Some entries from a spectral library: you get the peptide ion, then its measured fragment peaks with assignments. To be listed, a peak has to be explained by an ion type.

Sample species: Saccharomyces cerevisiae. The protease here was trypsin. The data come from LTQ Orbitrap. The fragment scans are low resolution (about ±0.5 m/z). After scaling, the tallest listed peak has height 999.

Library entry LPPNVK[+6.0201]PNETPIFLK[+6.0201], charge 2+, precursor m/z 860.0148
413.31	90	y3
623.46	209	y5
624.40	66	y5 M+1
655.45	158	b6
724.64	141	y6
752.19	937	b7
851.16	778	precursor-H2O++
977.55	65	b9-H2O
995.60	108	b9
1046.60	44	y9-H2O
1064.50	999	y9
1065.56	388	y9 M+1
1096.70	127	b10
1097.64	67	b10 M+1
1306.79	109	b12
1453.92	87	b13
How sure: firm

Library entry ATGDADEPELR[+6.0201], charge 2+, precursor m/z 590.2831
294.28	57	y2
398.32	58	b5-H2O
416.37	69	b5
504.39	88	y9++
520.46	474	y4
531.33	83	b6
581.39	999	precursor-H2O++
642.34	94	b7-H2O
649.39	260	y5
660.23	160	b7
764.47	407	y6
835.56	201	y7
836.49	25	y7 M+1
886.47	64	b9
950.56	45	y8
1007.57	262	y9
How sure: firm